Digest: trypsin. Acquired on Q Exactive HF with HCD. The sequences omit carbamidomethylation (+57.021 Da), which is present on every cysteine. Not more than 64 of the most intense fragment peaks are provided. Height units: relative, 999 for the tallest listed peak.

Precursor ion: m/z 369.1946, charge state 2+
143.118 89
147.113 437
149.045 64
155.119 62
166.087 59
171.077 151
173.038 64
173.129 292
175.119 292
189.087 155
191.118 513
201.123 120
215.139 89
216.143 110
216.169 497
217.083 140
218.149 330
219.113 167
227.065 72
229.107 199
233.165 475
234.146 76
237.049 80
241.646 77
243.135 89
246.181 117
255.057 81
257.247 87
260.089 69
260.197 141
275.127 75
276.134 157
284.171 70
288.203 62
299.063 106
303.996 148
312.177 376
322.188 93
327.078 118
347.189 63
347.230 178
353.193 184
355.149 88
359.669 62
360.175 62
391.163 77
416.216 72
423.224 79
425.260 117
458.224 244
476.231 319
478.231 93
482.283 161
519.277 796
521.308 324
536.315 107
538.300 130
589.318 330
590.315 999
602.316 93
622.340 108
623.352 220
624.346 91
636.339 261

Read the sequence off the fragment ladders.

A precursor at m/z 369.1946 with charge 2+ means a neutral mass of 736.375 Da.

y series read C-terminus first; origin at water plus a proton (19.018):
y1 147.113: +128.095 = K
y2 260.197: +113.084 = L/I
y3 347.230: +87.033 = S
y5 519.277: +172.047 = maybe D + G; order not shown
y6 590.315: +71.038 = A
Last y -> MH+ (whole peptide): 147.07 = F

Here is the b series, read from the N-terminus and starting from a proton (1.007):
b2 219.113: +218.106 = maybe A + F; order not shown
b3 276.134: +57.021 = G
b4 391.163: +115.029 = D
From the end of the b ladder to the whole peptide (MH+, less water): 328.21 = an open gap

FAGDSLK matches; calculated mass 736.376 Da. Telling L from I takes more than these masses.

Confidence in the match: high
Peaks accounted for: 147.113 -> y1, 260.197 -> y2, 347.230 -> y3, 519.277 -> y5, 590.315 -> y6, 219.113 -> b2, 276.134 -> b3, 391.163 -> b4, 191.118 -> a2, 260.089 -> GDS internal